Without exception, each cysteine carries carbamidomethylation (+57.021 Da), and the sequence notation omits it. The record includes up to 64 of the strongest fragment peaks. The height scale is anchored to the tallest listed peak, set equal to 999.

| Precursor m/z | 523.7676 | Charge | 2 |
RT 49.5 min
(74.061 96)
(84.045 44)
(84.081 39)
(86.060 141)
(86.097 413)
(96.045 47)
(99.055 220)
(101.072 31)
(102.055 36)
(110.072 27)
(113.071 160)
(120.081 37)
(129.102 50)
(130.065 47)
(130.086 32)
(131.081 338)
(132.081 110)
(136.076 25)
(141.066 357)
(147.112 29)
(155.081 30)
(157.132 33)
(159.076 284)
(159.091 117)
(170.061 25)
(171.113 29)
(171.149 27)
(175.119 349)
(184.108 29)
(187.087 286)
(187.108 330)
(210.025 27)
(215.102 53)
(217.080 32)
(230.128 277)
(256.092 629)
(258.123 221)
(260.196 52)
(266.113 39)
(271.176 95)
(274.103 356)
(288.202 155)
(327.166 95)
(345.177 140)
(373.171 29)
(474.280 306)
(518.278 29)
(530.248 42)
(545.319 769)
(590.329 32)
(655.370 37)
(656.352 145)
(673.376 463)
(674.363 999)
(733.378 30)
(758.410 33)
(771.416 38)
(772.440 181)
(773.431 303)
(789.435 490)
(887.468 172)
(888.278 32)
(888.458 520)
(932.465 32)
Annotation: {"y1 +R": 175.12, "y2 +L": 288.20, "y3 +W": 474.28, "y7": 888.46, "b2 +TG": 159.08, "y2-NH3": 271.18, "b2-H2O": 141.07, "a1": 74.06, "a2": 131.08, "immonium E-H2O": 84.05, "immonium L/I": 86.10, "immonium E": 102.06, "immonium W": 159.09}
Peptide call: TGLGDEWLR
Posterior probability: 0.90
Next best: nothing close
PTMs: none; Molecular formula: C46H71N13O15; Precursor mass error: +1.3 ppm; Organism: Amycolatopsis mediterranei; Residues whose order the peaks leave open: T1-G2, L3-E6
Probably mixed in: GTDVQAWIR [z=2] - b3 274.10, b4 373.17, y4 545.32, y5 673.38, y6 772.44, y7 887.47

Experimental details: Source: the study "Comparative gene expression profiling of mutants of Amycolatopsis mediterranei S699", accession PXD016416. Organism of origin: Amycolatopsis mediterranei S699. Experimental condition: material: cells. Digest: trypsin. The instrument in this experiment was Q Exactive.